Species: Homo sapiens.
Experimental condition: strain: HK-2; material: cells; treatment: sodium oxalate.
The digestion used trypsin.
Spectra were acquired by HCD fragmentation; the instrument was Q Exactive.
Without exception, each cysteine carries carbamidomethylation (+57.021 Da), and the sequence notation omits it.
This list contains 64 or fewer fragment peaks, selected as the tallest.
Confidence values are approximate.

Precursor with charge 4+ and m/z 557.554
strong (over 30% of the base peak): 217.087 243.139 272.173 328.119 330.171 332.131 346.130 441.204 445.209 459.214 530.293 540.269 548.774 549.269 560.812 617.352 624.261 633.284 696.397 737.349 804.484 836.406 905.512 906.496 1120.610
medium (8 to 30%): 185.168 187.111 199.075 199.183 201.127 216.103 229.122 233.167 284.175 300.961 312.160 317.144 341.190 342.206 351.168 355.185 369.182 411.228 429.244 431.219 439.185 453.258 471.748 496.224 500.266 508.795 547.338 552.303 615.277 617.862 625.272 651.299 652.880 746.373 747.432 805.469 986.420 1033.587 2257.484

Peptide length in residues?
It has 21 residues.

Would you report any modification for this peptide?
No, nothing to report.

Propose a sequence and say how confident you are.
DWHGGAIVSALSQTGSLFKPR - very high, 99%

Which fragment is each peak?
{"272.173": "y2", "453.258": "y8++", "547.338": "y4", "552.303": "y10-NH3++", "560.812": "y10++", "617.352": "y11++", "624.261": "b6", "652.880": "y12++", "696.397": "y13++", "737.349": "b7", "804.484": "y7", "836.406": "b8", "905.512": "y8", "1033.587": "y9", "1120.610": "y10"}